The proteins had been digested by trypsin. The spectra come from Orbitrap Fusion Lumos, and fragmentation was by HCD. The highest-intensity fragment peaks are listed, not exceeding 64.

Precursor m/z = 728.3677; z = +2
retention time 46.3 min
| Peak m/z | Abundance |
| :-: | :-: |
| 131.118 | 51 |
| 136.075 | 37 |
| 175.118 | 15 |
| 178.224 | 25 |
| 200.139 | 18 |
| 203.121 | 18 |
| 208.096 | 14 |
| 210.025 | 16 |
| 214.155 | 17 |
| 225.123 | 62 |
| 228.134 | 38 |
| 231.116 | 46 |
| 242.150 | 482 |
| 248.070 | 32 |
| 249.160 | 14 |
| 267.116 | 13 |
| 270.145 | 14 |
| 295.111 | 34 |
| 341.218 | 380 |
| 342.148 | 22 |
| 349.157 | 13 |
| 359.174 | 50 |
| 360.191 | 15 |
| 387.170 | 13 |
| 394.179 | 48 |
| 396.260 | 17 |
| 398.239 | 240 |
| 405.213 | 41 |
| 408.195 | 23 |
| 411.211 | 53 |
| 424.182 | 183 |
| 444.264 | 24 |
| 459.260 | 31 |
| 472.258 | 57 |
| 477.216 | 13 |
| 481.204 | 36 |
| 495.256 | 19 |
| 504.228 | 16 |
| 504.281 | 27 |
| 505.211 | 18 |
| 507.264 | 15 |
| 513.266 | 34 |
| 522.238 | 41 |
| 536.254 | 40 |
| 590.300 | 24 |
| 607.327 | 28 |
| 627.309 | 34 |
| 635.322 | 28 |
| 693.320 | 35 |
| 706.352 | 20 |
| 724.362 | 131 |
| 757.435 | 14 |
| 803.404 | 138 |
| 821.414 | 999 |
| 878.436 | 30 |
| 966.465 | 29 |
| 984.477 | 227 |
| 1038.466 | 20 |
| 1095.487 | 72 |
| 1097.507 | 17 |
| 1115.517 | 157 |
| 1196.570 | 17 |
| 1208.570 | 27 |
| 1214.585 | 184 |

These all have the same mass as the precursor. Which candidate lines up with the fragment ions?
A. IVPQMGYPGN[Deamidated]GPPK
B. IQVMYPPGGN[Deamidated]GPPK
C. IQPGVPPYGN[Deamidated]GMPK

Candidate B, IQVMYPPGGN[Deamidated]GPPK.

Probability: 0.98
Peak assignments:
- Y immonium, 136.08
- internal QV-CO, 200.14
- internal VM-CO, 203.12
- a2, 214.16
- b2-NH3, 225.12
- internal QV, 228.13
- internal VM, 231.12
- b2, 242.15
- internal MY-CO, 267.12
- internal MY, 295.11
- b3, 341.22
- internal QVM, 359.17
- internal VMY, 394.18
- y4, 398.24
- y9^2+, 411.21
- internal PPGGN[Deamidated], 424.18
- a4, 444.26
- b4, 472.26
- internal PPGGN[Deamidated]G, 481.20
- y5, 513.27
- internal QVMY, 522.24
- a5, 607.33
- y7, 627.31
- b5, 635.32
- y8, 724.36
- y9, 821.41
- y10, 984.48
- b11-H2O, 1097.51
- b11, 1115.52
- y12, 1214.59